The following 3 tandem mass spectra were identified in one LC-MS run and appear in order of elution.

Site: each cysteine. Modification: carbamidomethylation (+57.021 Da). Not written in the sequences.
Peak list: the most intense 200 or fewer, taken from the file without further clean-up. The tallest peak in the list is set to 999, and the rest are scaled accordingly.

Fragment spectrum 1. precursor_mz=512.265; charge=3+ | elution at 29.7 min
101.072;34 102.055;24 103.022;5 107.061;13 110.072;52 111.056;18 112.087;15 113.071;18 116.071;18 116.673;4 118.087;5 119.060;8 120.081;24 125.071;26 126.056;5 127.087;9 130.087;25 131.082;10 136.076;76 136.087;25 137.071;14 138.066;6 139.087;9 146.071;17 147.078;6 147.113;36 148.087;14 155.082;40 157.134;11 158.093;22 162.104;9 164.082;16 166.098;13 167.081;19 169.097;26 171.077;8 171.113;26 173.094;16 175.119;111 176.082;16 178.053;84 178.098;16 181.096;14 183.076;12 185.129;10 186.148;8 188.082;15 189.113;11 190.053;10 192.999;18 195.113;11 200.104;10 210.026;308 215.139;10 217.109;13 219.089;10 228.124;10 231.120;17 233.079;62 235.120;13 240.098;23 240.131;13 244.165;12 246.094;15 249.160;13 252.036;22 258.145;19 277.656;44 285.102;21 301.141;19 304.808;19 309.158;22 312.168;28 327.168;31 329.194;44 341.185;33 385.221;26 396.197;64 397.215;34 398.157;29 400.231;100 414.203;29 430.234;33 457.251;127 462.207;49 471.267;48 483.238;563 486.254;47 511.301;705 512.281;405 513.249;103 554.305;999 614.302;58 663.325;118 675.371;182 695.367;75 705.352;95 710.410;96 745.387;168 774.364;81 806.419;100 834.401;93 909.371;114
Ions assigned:
101.072  immonium Q
110.072  immonium H
112.087  immonium R-NH3
127.087  PG-CO internal
155.082  PG internal
158.093  y1-NH3
169.097  AP internal
173.094  AT internal
175.119  y1
200.104  QA internal
277.656  y6 2+
285.102  b2
309.158  PTQ-H2O internal
312.168  y3-NH3
327.168  PTQ internal
329.194  y3
396.197  b7-H2O 2+
400.231  y4
457.251  y5
483.238  b4
554.305  y6
663.325  b6-H2O
Suggested sequence: HM[Oxidation]VVPTQATPGAPGR - confident, 99%
Modifications: oxidation on M2; Share of listed intensity explained: 39%; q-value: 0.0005; Organism: Chlamydomonas reinhardtii; Order taken from the database: H1-M2, P5-T9, P13-G14

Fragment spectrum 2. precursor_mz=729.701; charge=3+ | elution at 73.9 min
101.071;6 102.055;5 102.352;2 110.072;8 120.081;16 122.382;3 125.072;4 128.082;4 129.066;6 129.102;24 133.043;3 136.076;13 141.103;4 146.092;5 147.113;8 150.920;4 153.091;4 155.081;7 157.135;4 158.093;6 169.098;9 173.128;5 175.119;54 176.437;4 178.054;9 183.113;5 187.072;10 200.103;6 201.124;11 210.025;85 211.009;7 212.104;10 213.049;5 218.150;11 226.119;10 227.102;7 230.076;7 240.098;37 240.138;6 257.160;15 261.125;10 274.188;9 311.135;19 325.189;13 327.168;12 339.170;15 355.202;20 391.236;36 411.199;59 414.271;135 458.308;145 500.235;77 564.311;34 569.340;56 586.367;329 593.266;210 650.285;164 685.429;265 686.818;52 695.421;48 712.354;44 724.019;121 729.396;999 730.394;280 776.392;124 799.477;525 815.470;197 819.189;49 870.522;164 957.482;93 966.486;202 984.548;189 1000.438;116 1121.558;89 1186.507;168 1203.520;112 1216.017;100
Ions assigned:
101.071  a1
102.055  immonium E
120.081  immonium F
158.093  y1-NH3
175.119  y1
187.072  AD internal
200.103  QA internal
230.076  DN internal
240.098  b2-NH3
257.160  y2-NH3
274.188  y2
311.135  b3-NH3
458.308  y4
500.235  b8-H2O 2+
569.340  y5-NH3
586.367  y5
593.266  b10-H2O 2+
650.285  b11-H2O 2+
685.429  y6
724.019  prec-NH3 3+
799.477  y7
870.522  y8
957.482  y17-NH3 2+
984.548  y9
1000.438  b8-NH3
1186.507  b10-NH3
1203.520  b10
Suggested sequence: QQAQREFEADNANVQALVR - probable, 90%
Modifications: none; Share of listed intensity explained: 51%; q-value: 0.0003; Organism: Chlamydomonas reinhardtii; Order taken from the database: Q1-D10, A16-L17

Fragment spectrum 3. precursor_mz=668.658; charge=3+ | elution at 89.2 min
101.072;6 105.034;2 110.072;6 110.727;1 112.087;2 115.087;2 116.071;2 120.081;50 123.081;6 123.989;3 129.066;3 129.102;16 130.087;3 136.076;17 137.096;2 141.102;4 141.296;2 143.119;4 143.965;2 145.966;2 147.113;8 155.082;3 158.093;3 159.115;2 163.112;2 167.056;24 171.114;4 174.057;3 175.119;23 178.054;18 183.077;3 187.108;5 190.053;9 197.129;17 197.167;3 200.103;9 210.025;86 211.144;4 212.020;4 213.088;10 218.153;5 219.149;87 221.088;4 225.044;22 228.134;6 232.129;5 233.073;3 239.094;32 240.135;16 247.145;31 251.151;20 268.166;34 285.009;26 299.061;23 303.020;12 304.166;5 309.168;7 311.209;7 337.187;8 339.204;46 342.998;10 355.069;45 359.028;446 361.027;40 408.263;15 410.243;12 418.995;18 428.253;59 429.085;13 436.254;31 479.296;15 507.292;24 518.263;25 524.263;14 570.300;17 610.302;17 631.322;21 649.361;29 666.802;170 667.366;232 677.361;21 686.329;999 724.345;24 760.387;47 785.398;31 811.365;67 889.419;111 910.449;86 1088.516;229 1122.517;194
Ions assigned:
101.072  immonium Q
110.072  immonium H
112.087  immonium R-NH3
136.076  immonium Y
158.093  y1-NH3
175.119  y1
251.151  b2
524.263  y3
570.300  b5
610.302  y10 2+
724.345  y5
785.398  b7
811.365  y6
910.449  y7
1122.517  y9
Suggested sequence: LHYGVSQPPDVSAEYWR - probable, 90%
Modifications: none; Share of listed intensity explained: 14%; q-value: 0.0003; Organism: Chlamydomonas reinhardtii; Order taken from the database: L1-H2, Y3-V5, S6-Q7, P9-D10, A13-E14, Y15-W16

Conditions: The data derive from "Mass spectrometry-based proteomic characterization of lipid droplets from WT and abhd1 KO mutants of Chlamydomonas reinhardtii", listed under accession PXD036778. The sample comes from Chlamydomonas reinhardtii. Lipid droplets isolated by sucrose gradient flotation from French-press lysed N-starved cells, detergent and salt washed, trypsin digested, nanoLC-MS/MS on Q Exactive HF, label-free. Experimental condition: material: isolated lipid droplets; treatment: nitrogen starvation; genotype: wild type. The proteins were cleaved with trypsin. Data acquired on Q Exactive HF.